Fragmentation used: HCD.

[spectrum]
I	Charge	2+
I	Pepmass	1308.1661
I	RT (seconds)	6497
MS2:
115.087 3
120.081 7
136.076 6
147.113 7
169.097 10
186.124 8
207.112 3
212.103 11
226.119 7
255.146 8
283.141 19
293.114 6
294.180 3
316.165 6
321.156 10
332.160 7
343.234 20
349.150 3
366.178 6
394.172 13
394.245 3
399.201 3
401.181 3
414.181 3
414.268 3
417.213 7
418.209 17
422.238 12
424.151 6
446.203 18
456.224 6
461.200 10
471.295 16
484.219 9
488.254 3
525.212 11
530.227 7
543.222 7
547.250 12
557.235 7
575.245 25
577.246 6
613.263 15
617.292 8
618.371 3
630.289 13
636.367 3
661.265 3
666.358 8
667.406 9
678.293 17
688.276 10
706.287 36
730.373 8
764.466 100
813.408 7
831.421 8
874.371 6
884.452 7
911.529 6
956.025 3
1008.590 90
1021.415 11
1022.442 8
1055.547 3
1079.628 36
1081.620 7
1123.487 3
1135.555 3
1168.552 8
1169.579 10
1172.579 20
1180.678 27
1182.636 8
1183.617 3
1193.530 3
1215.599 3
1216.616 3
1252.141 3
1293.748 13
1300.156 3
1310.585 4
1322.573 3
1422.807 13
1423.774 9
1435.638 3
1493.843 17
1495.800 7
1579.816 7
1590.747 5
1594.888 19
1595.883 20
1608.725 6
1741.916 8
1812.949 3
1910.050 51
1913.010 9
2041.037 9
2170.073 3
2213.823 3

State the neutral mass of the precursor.
2614.318 Da; that is (m/z − 1.00728) times 2.

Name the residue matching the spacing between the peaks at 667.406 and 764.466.
The difference is 97.060, which corresponds to proline (P), residue mass 97.053.

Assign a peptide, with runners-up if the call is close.
GGPAYEMPAFTAELTAPFPPVGAPVK
Confidence: 0.99
Alternatives: -

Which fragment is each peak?
764.466 = y8 | 1008.590 = y10 | 1910.050 = y19 | 706.287 = b7 | 1079.628 = y11 | 1180.678 = y12 | 575.245 = b6 | 1595.883 = y16 iso1 | 343.234 = y3 | 283.141 = b4 | 1594.888 = y16 | 446.203 = b5 | 1493.843 = y15 | 678.293 = a7 | 418.209 = a5 | 471.295 = y5 | 1293.748 = y13 | 1422.807 = y14 | 422.238 = int PPVGA | 547.250 = a6 | 212.103 = b3 | 688.276 = b7-H2O | 169.097 = int PA | 667.406 = y7 | 617.292 = int PAFTAE | 255.146 = a4 | 557.235 = b6-H2O | 417.213 = int PAFT | 226.119 = int GPA | 120.081 = Imm-F | 147.113 = y1 | 332.160 = int PAY | 874.371 = b9 | 293.114 = int YE | 316.165 = int PAF | 911.529 = y9 | 424.151 = int YEM | 136.076 = Imm-Y | 1435.638 = b14 | 294.180 = int PPV | 414.268 = y4 | 1322.573 = b13 | 488.254 = int PAFTA | 1193.530 = b12

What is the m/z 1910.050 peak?
m/z 1910.050 is y19: the last 19 residues (PAFTAELTAPFPPVGAPVK), charge 1+.

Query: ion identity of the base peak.
m/z 764.466 is y8: the last 8 residues (PPVGAPVK), charge 1+.

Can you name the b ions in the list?
b3, b4, b5, b6, b7, b9, b12, b13 and b14.